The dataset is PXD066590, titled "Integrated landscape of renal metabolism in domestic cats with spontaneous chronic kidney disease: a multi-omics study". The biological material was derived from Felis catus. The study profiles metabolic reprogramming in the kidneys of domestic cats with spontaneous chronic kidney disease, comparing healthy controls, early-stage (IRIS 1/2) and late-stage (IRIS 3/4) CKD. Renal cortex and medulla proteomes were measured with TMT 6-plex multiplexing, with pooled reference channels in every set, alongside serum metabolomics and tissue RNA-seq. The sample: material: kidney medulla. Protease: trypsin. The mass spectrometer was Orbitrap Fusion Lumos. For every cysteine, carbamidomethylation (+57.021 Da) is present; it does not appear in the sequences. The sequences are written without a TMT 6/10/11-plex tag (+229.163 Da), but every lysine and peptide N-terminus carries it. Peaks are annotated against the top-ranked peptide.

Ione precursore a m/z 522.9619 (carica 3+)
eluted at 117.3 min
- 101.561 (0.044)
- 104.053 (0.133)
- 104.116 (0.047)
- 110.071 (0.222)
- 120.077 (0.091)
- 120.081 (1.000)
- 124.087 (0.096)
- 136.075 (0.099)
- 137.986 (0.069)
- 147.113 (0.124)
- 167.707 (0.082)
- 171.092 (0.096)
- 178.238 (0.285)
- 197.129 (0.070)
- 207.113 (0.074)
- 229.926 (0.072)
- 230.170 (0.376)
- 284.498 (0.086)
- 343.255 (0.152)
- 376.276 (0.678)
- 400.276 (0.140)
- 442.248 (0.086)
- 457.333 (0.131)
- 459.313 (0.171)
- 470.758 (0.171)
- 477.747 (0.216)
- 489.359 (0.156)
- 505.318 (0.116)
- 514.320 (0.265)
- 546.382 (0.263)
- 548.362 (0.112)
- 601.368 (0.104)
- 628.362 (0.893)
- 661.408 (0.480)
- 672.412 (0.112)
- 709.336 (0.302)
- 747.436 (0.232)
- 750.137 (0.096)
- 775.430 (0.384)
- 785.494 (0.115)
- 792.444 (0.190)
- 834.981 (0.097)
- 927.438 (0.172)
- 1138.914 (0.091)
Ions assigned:
120.081	immonium F
628.362	b4
376.276	y1
661.408	y4
775.430	b5
230.170	intact tag
514.320	b3
546.382	y3
747.436	a5
792.444	y5
489.359	y2
343.255	b1
400.276	b2
104.053	immonium M
Sequence: IGNNFMDGLK, almost certain
Elemental formula: C64[13C]8H117N15[15N]2O19S; Calculated mass: 1565.8641 Da; Precursor mass error: -0.2 ppm; Bond coverage: 9 of 9; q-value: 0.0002; Protein match: Calponin (CNN1, A0ABI7ZW27); Residues: 69-78; Protein's organism: Felis catus; Observed mass: 1565.864 Da